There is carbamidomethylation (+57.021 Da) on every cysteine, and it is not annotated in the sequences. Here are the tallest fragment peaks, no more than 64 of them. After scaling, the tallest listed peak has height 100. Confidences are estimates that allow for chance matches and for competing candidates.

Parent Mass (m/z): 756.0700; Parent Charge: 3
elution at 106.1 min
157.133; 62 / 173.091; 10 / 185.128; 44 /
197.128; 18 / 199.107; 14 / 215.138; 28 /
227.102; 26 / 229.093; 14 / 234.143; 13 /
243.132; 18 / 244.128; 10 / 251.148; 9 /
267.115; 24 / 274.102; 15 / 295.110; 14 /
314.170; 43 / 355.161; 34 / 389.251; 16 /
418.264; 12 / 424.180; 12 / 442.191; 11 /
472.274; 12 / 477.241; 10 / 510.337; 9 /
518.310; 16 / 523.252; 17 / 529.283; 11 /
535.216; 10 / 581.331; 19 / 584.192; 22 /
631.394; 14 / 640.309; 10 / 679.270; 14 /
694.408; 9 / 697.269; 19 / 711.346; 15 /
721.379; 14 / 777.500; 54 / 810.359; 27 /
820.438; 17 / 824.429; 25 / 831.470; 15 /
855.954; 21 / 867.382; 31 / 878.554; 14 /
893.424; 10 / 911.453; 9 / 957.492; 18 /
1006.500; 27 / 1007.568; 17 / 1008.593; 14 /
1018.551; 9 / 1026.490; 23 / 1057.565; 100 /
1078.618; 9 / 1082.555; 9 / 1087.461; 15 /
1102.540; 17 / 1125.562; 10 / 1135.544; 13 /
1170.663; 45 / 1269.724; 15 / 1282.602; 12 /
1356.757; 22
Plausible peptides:
1. AIEIEPEQSVLPEHLYALSK: 99%
Modifications: none
Molecular formula: C103H164N24O33
Calculated monoisotopic mass: 2265.1893 Da
Explained intensity: 41%
Bond coverage: 12 of 19
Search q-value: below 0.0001
Source protein: IPO5 (MEDL_68270, A0A8S3VRB9)
Precursor neutral mass: 2265.188 Da
Stretches of unproven order: A1-I2, I4-E5, P6-Q8, P12-E13, A17-L18, S19-K20
Annotated peaks:
1057.57 y9
157.13 a2
1170.66 y10
185.13 b2
314.17 b3
355.16 internal PEQ
1356.76 y12
855.95 y15++
581.33 y5
711.35 internal PEHLYA
831.47 y7
1269.72 y11
234.14 y2
418.26 y4
442.19 internal PEQS
529.28 y9++
893.42 b8-NH3
640.31 internal PEHLY
477.24 internal LPEH
694.41 y6

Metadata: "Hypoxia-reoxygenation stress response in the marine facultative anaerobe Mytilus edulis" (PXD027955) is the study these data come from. Source organism: Mytilus edulis. Recorded for this sample: material: digestive gland mitochondria; extract: phosphoprotein enrichment; treatment: hypoxia-reoxygenation (10 min anoxia, 15 min reoxygenation). The enzyme used for digestion was trypsin. MS/MS acquired on Q Exactive.